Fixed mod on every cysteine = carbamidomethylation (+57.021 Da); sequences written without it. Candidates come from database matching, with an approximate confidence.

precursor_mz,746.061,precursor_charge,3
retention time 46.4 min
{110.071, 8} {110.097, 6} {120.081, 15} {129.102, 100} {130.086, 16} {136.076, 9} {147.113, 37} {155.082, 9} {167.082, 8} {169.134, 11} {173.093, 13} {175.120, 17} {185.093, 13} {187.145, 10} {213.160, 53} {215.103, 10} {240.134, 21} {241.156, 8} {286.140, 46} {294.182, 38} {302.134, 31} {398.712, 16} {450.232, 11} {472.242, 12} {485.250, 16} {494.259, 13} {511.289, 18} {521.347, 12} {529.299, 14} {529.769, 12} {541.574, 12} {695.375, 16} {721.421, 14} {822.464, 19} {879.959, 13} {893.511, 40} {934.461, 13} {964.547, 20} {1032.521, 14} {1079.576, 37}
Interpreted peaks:
y1+	147.113
y2+	294.182
y4+	521.347
y6+	721.421
y7+	822.464
y8+	893.511
y9+	964.547
y10+	1079.576
y18++	934.461
b2+	241.156
b9++	494.259
b10++	529.769
y1-H2O+	129.102
y1-NH3+	130.086
b9-H2O++	485.250
a2+	213.160
internal AT-H2O	155.082
internal AT	173.093
internal VD	215.103
internal AVD	286.140
internal TEA	302.134
imm(F)	120.081
Top hit: [+26.0157]-TLKGETTTEAVDAATAEKVFK (likely)
Neutral mass: 2235.161 Da

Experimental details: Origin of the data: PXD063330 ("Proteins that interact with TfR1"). The sample was taken from Homo sapiens. Cleavage enzyme: trypsin. Acquired on Q Exactive with HCD.